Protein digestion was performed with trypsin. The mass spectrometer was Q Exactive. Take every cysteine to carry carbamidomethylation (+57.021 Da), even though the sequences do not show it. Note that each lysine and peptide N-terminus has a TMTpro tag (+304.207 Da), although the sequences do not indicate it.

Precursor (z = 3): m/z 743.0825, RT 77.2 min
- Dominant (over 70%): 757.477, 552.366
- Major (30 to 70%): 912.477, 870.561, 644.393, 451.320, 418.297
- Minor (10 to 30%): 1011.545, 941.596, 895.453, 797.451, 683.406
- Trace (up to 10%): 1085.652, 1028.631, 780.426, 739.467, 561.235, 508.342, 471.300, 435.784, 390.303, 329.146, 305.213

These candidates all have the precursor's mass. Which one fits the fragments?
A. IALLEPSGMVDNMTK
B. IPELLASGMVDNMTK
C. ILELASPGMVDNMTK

IPELLASGMVDNMTK, candidate B.

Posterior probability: 0.99
Assignments:
757.477  b4
552.366  y2
418.297  b1
912.477  y5
451.320  y1
870.561  b5
644.393  b3
941.596  b6
797.451  y4
895.453  y5-17
683.406  y3
1011.545  y6
390.303  a1
1085.652  b8
1028.631  b7
305.213  cleaved tag
780.426  y4-17
329.146  internal VDN
739.467  b4-18